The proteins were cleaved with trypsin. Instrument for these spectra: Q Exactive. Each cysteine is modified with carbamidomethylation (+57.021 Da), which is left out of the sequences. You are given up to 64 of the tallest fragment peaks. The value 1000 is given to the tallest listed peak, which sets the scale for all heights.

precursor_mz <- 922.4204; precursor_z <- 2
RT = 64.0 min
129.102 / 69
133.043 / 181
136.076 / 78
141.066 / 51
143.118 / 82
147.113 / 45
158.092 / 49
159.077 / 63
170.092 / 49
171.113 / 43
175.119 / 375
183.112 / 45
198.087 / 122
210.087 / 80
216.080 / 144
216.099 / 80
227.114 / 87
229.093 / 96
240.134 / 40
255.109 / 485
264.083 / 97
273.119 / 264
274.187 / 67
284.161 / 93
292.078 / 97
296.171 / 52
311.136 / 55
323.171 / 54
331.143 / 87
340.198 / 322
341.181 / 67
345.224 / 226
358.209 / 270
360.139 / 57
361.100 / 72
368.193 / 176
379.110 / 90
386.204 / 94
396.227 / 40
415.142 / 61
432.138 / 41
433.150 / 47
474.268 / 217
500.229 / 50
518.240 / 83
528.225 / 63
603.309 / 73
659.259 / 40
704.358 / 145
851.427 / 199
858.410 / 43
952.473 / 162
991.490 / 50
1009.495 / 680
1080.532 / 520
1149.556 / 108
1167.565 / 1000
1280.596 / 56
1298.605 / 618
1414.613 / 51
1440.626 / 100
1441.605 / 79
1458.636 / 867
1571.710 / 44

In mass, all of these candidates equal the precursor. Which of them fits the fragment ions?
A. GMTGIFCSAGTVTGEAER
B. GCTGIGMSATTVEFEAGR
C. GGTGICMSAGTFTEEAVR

Answer: C
b and y ion matches: 1 for A, 5 for B and 17 for C.

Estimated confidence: 0.99
Fragment matches: Imm-C(cam) 133.043, internal GT-H2O 141.066, internal GI-CO 143.118, y1-NH3 158.092, internal GT 159.077, internal GI 171.113, y1 175.119, b3-H2O 198.087, b3 216.099, b4-H2O 255.109, internal CM-CO 264.083, b4 273.119, y2 274.187, internal CM 292.078, internal GIC 331.143, y3 345.224, a5 358.209, internal TEE 360.139, internal CMS-H2O 361.100, b5-H2O 368.193, internal CMS 379.110, b5 386.204, y4 474.268, b6-H2O 528.225, y5 603.309, b7-H2O 659.259, y6 704.358, y7 851.427, y8 952.473, y9-H2O 991.490, y9 1009.495, y10 1080.532, y11-H2O 1149.556, y11 1167.565, y12-H2O 1280.596, y12 1298.605, y13-H2O 1440.626, y13-NH3 1441.605, y13 1458.636, y14 1571.710